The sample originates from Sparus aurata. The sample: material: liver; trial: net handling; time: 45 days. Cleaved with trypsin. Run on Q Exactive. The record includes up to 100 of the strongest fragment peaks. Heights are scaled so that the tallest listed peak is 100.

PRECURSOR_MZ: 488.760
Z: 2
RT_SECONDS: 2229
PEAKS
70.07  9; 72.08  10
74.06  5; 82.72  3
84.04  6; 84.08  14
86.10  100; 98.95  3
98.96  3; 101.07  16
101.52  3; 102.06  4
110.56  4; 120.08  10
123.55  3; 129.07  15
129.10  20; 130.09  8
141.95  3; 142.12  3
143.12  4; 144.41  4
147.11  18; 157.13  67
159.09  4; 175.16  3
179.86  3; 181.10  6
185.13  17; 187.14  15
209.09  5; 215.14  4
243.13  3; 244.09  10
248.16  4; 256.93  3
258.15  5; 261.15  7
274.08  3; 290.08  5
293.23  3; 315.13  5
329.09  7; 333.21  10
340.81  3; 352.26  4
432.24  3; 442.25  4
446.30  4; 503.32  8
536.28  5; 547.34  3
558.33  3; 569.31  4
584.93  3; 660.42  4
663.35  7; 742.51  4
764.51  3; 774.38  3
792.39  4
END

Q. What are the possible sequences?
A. AIEC[Carbamidomethyl]GLSVK
Match probability: 99%

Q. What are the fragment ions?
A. 72.08 immonium V; 84.04 immonium E-H2O; 84.08 immonium K-NH3; 86.10 immonium L/I; 102.06 immonium E; 129.10 y1-H2O; 130.09 y1-NH3; 147.11 y1; 157.13 a2; 185.13 b2; 215.14 y4-NH3^2; 243.13 int. IE; 258.15 int. GLS; 290.08 int. EC[Carbamidomethyl]; 333.21 y3; 446.30 y4; 503.32 y5; 663.35 y6; 774.38 y7-H2O; 792.39 y7

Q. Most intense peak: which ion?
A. Peak at m/z 86.10, assigned immonium L/I: the immonium ion of leucine or isoleucine.

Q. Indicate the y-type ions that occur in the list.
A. y1, y3, y4, y5, y6 and y7.

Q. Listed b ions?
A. b2.

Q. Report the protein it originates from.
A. Cytoplasmic aconitate hydratase (ACO1, A0A671UBX0), residues 476 to 484.